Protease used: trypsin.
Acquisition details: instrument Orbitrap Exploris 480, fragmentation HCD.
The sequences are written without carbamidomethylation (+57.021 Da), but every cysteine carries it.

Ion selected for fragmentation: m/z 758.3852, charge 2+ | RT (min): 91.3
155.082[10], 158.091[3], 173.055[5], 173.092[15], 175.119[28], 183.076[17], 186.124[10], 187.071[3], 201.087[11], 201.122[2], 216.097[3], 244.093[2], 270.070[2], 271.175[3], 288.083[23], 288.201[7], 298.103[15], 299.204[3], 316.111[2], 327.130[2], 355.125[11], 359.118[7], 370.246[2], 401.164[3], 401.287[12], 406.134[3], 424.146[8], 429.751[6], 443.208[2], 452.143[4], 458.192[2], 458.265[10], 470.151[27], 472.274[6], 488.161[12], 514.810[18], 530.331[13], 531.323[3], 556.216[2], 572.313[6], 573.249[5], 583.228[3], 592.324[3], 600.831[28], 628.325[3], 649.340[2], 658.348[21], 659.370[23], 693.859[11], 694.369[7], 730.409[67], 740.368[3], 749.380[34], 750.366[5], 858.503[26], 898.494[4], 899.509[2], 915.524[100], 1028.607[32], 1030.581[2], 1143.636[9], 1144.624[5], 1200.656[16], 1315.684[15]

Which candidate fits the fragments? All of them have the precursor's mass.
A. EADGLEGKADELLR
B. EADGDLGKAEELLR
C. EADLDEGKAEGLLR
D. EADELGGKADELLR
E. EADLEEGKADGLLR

B. Matched ions (b and y): 13 for A, 21 for B, 10 for C, 11 for D and 10 for E.

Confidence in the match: near certain, 99%
Fragment matches: 175.119 (y1); 288.201 (y2); 401.287 (y3); 530.331 (y4); 659.370 (y5); 730.409 (y6); 858.503 (y7); 429.751 (y7 2+); 915.524 (y8); 458.265 (y8 2+); 1028.607 (y9); 514.810 (y9 2+); 1143.636 (y10); 1200.656 (y11); 600.831 (y11 2+); 1315.684 (y12); 658.348 (y12 2+); 693.859 (y13 2+); 201.087 (b2); 316.111 (b3); 488.161 (b5); 158.091 (y1-NH3); 271.175 (y2-NH3); 898.494 (y8-NH3); 592.324 (y11-NH3 2+); 649.340 (y12-H2O 2+); 183.076 (b2-H2O); 298.103 (b3-H2O); 355.125 (b4-H2O); 470.151 (b5-H2O); 583.228 (b6-H2O); 173.092 (a2); 749.380 (prec-H2O 2+); 173.055 (int(DG)); 186.124 (int(GK)); 187.071 (int(AD)); 244.093 (int(ADG)); 288.083 (int(DGD)); 299.204 (int(LGK)); 359.118 (int(ADGD)); 370.246 (int(LGKA)); 401.164 (int(DGDL))